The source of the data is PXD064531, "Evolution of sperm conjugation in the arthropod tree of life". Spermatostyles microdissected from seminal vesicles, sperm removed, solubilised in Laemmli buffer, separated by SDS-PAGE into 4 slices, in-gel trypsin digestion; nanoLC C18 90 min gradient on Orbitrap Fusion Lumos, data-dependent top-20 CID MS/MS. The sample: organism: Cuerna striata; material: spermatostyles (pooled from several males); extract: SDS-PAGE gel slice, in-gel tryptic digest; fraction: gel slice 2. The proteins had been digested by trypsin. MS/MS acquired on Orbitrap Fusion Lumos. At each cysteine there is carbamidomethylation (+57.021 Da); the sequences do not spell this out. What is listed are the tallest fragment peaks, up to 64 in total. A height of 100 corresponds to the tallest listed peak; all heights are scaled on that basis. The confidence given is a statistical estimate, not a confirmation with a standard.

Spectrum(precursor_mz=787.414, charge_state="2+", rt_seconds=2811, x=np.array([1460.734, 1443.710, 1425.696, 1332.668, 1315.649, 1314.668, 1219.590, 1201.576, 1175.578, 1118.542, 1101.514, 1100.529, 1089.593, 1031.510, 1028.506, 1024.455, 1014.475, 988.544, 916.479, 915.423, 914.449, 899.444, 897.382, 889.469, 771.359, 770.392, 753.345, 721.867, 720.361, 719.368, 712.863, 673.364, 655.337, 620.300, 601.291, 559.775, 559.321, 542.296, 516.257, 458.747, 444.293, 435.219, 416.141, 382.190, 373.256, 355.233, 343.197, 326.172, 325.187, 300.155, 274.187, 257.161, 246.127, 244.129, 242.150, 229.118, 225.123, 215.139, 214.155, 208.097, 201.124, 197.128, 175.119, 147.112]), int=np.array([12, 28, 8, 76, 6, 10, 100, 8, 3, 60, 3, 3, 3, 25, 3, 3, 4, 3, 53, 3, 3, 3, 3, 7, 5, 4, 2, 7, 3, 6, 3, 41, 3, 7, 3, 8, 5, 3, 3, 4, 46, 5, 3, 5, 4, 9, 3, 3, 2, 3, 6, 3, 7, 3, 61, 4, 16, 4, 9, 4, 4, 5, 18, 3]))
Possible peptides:
#1 IQLTSDKDNDAVVR, 99%
Mods: none
Elemental formula: C65H112N20O25
Theoretical neutral mass: 1572.8107 Da
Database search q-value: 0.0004
Observed mass: 1572.813 Da
Specificity: one end was not made by the enzyme
Fragment assignments: y1+ (175.119), y2+ (274.187), y3+ (373.256), y4+ (444.293), y5+ (559.321), y6+ (673.364), y8+ (916.479), y8++ (458.747), y9+ (1031.510), y9++ (516.257), y10+ (1118.542), y10++ (559.775), y11+ (1219.590), y12+ (1332.668), y13+ (1460.734), b2+ (242.150), b3+ (355.233), b11+ (1201.576), b11++ (601.291), y2-NH3+ (257.161), y5-NH3+ (542.296), y7-NH3+ (771.359), y9-NH3+ (1014.475), y10-H2O+ (1100.529), y10-NH3+ (1101.514), y12-H2O+ (1314.668), y12-NH3+ (1315.649), y13-NH3+ (1443.710), y13-H2O++ (721.867), b2-NH3+ (225.123), a2+ (214.155), int(LT-H2O) (197.128), int(LT) (215.139), int(DK) (244.129), int(QLT-H2O) (325.187), int(QLT) (343.197), int(DNDA) (416.141)